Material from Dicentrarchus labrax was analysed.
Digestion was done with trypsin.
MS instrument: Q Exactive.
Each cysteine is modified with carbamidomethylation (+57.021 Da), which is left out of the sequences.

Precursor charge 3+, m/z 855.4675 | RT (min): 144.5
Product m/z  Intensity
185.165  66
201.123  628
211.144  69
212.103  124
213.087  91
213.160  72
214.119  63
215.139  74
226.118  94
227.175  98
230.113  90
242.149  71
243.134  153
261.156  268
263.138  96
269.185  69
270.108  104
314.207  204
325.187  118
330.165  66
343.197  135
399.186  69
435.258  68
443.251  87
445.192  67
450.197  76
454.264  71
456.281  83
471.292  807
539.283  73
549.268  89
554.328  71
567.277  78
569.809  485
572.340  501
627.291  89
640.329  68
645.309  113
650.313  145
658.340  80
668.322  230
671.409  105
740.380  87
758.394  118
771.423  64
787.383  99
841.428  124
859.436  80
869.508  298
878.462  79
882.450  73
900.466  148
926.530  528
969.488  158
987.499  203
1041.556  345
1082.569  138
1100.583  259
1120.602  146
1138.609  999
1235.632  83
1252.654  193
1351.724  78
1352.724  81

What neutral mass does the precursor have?
That works out to 2563.381 Da: (m/z − 1.00728) × 3.

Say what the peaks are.
mz,ion
261.156,y2 +NK
471.292,y4 +PL
572.340,y5 +T
671.409,y6 +V
869.508,y8 +PT
435.258,y8(2+)
926.530,y9 +G
1041.556,y10 +D
1138.609,y11 +P
569.809,y11(2+)
1252.654,y12 +N
1351.724,y13 +V
201.123,b2 +SL
314.207,b3 +L
443.251,b4 +E
645.309,b6 +SD
758.394,b7 +L
859.436,b8 +T
987.499,b9 +Q
1100.583,b10 +L
454.264,y4-NH3
554.328,y5-H2O
1120.602,y11-H2O
1235.632,y12-NH3
740.380,b7-H2O
841.428,b8-H2O
969.488,b9-H2O
1082.569,b10-H2O
185.165,int(LV-CO)
211.144,int(PL)
212.103,int(NP)
213.087,int(PD)
213.160,int(LV)
214.119,int(VN)
215.139,int(LT)
227.175,int(LL)
230.113,int(TQ)
242.149,int(QL)
243.134,int(LE)
270.108,int(PDG)
325.187,int(PLN)
330.165,int(LES)
343.197,int(LTQ)
445.192,int(LESD)
456.281,int(LTQL)
567.277,int(PDGPTV)
1352.724,y13 M+1

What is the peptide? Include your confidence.
* SLLESDLTQLLVNPDGPTVTPLNK [99%]

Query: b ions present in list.
b2, b3, b4, b6, b7, b8, b9 and b10.

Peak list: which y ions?
y2, y4, y5, y6, y8, y9, y10, y11, y12 and y13.